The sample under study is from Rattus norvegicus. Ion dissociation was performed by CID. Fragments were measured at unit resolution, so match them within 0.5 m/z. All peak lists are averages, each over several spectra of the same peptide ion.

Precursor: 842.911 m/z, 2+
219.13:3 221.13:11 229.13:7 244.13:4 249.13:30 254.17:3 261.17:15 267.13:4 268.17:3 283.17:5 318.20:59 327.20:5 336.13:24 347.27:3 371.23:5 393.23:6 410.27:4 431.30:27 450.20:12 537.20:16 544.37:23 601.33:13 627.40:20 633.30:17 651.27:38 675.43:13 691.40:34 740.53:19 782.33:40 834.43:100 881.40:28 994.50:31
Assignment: Q(-17.03)HSNSNMVIM(+15.99)LIGNK, 0.95; or Q(-17.03)HSNSNM(+15.99)VIMLIGNK, 0.05
The peaks do not settle the modification site.
Formula: C70H117N21O23S2; Explained intensity: 68%; Protein's organism: Rattus norvegicus; Order not shown by the fragments: Q1-H2, N14-K15
What each peak is, assuming the first: 221.13 (a2); 244.13 (y2-NH3); 249.13 (b2); 261.17 (y2); 318.20 (y3); 336.13 (b3); 431.30 (y4); 450.20 (b4); 537.20 (b5); 544.37 (y5); 633.30 (b6-H2O); 651.27 (b6); 675.43 (y12^2 or b12-H2O^2); 691.40 (y6); 782.33 (b7); 881.40 (b8); 994.50 (b9)